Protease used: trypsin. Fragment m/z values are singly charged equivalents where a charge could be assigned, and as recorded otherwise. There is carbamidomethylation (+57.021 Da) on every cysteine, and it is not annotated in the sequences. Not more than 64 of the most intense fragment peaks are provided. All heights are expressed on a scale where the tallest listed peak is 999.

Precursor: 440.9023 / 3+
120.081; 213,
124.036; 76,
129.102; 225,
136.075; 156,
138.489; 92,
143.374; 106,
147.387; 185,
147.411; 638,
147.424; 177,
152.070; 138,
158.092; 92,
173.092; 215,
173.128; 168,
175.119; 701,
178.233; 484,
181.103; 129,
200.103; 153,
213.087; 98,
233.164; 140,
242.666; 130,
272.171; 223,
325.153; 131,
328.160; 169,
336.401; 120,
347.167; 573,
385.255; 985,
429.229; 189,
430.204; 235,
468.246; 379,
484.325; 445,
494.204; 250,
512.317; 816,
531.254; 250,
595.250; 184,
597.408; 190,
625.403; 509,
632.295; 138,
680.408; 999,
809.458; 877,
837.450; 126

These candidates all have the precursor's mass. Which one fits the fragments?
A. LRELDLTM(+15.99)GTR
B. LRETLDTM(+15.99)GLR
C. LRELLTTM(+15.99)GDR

Answer: C
b and y ions matched to peaks: 2 for A, 1 for B and 6 for C.

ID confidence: 0.99
Peaks accounted for:
* 158.092 = y1-NH3
* 175.119 = y1
* 347.167 = y3
* 430.204 = y4-CH4SO
* 484.325 = a4
* 494.204 = y4
* 512.317 = b4
* 531.254 = y5-CH4SO
* 595.250 = y5
* 597.408 = a5
* 625.403 = b5
* 632.295 = y6-CH4SO